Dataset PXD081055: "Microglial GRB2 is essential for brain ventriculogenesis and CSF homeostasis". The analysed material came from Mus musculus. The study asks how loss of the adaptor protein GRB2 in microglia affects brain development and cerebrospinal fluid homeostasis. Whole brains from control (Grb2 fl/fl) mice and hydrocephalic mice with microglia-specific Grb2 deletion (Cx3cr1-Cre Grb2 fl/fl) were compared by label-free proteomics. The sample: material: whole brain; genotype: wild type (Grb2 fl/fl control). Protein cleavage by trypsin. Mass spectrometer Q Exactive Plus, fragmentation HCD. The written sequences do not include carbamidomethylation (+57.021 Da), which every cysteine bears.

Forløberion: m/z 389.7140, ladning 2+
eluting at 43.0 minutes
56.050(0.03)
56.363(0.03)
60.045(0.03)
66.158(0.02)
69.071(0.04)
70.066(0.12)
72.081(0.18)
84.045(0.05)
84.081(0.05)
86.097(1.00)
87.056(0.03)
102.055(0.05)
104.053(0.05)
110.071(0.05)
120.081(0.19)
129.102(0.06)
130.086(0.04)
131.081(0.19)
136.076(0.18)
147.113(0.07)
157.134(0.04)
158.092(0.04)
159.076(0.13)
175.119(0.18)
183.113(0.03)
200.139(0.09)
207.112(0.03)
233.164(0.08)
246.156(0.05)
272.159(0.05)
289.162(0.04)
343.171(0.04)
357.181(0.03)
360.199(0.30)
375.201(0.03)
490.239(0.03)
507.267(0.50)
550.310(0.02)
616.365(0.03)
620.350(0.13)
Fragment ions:
175.119  y1
246.156  y2
507.267  y5
620.350  y6
159.076  b2
272.159  b3
158.092  y1-NH3
490.239  y5-NH3
60.045  a1
131.081  a2
375.201  internal LGFG
86.097  Imm-L/I
120.081  Imm-F
Best candidate: SALGFGAR [moderate]; or SALFGGAR [very weak]
These differ by one swap of neighbours.
Neutral mass: 777.413 Da